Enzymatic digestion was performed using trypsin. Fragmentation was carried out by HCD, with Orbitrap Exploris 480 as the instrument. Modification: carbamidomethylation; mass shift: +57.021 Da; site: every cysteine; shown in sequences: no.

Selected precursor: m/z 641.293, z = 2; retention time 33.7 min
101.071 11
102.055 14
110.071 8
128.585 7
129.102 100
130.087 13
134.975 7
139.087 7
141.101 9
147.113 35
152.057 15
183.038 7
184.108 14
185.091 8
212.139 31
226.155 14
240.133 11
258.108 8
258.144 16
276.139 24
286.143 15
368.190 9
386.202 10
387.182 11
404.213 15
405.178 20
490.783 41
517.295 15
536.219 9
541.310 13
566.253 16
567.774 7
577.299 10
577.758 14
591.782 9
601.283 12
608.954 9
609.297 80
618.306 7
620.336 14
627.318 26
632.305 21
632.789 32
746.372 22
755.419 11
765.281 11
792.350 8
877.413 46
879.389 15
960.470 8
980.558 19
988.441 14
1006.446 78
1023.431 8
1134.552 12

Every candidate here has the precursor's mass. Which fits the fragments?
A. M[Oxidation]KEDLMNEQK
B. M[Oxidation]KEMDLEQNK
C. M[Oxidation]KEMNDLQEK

Candidate C.

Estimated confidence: 99%
Interpreted peaks:
101.071 → Q immonium
102.055 → E immonium
129.102 → y(1)-H2O
130.087 → y(1)-NH3
147.113 → y(1)
212.139 → b(2)-CH4SO
258.144 → y(2)-H2O
276.139 → b(2)
386.202 → y(3)-H2O
387.182 → y(3)-NH3
404.213 → y(3)
405.178 → b(3)
517.295 → y(4)
536.219 → b(4)
567.774 → y(9)(2+)
609.297 → precursor-CH4SO(2+)
632.789 → precursor-NH3(2+)
746.372 → y(6)
765.281 → b(6)
877.413 → y(7)
988.441 → b(8)-H2O
1006.446 → b(8)
1134.552 → y(9)